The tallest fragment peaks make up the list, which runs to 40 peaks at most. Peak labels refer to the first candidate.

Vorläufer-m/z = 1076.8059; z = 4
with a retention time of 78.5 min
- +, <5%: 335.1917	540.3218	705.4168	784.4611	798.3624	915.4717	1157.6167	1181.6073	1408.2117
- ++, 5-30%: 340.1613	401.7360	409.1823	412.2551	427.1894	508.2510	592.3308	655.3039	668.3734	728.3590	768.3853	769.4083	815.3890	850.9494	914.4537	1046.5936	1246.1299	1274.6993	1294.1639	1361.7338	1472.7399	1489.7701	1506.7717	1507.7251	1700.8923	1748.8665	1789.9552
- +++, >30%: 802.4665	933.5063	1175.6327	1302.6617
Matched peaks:
335.1917,y3
340.1613,int PNQ
401.7360,y8^2
412.2551,b4
540.3218,b5
592.3308,y6
655.3039,int PNQSVE
668.3734,b6
705.4168,y7
784.4611,y8-H2O
802.4665,y8
850.9494,y16^2
933.5063,y9
1046.5936,y10
1157.6167,y11-H2O
1175.6327,y11
1181.6073,b21^2
1246.1299,b22^2
1274.6993,y12
1294.1639,b23-NH3^2
1302.6617,b23^2
1361.7338,y13
1408.2117,b25^2
1506.7717,b13
1700.8923,y16
1789.9552,b16
Peptide candidates:
1. LGIQQQTSPYFKDALVSKDQNELPNQSVEIMPLGSLTSK (confidence 99%)
Monoisotopic mass: 4303.2046 Da
Error: -2.3 ppm
Intensity explained: 82%
Cleavages seen: 18 of 38
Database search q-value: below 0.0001
Order not fixed by the main ion series: L1-Q4, T7-D13, A14-V16, S17-N21, P24-N25, G34-L36, T37-K39

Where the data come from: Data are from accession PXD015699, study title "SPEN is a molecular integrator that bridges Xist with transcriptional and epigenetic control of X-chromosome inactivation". This one is from Mus musculus. Sample details: material: nuclear extract; extract: GFP-trap immunoprecipitate. The digest was prepared with trypsin. Fragmentation by HCD; spectra measured on Q Exactive HF-X.